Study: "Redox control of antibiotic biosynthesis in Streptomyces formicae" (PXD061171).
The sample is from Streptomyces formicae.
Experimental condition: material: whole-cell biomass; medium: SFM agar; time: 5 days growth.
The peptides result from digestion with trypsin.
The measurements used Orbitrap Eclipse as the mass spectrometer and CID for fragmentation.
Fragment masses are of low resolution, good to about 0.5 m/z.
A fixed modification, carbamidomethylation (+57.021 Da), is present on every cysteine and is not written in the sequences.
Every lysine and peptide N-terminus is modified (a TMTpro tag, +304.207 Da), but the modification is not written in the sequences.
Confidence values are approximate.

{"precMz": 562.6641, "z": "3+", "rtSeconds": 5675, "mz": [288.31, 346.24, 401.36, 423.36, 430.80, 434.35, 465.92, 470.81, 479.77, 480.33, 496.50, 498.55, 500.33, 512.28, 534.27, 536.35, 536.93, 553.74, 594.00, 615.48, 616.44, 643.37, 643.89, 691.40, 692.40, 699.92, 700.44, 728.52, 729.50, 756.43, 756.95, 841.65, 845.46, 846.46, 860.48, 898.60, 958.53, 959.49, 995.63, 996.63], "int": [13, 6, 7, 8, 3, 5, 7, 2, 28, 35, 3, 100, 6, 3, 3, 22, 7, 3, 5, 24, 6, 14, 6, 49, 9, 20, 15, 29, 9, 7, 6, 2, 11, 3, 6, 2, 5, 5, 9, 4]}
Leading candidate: EQEPGLLDVLIR (prob. 99%)
PTMs: only the fixed ones
Chemical formula: C69[13C]7H129N17[15N]2O23
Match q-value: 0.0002
Source protein: Beta-lactamase (KY5_5681c, A0A291QG68)
Order taken from the database: Q2-E3
Assigned peaks: 288.31 -> y(2)+, 401.36 -> y(3)+, 500.33 -> y(4)+, 615.48 -> y(5)+, 728.52 -> y(6)+, 841.65 -> y(7)+, 898.60 -> y(8)+, 995.63 -> y(9)+, 498.55 -> y(9)++, 434.35 -> b(1)+, 691.40 -> b(3)+, 845.46 -> b(5)+, 423.36 -> b(5)++, 958.53 -> b(6)+, 479.77 -> b(6)++, 536.35 -> b(7)++, 594.00 -> b(8)++, 643.37 -> b(9)++, 699.92 -> b(10)++, 756.43 -> b(11)++, 470.81 -> b(6)-H2O++, 534.27 -> a(2)+, 616.44 -> y(5)+ iso1, 692.40 -> b(3)+ iso1, 729.50 -> y(6)+ iso1, 846.46 -> b(5)+ iso1, 996.63 -> y(9)+ iso1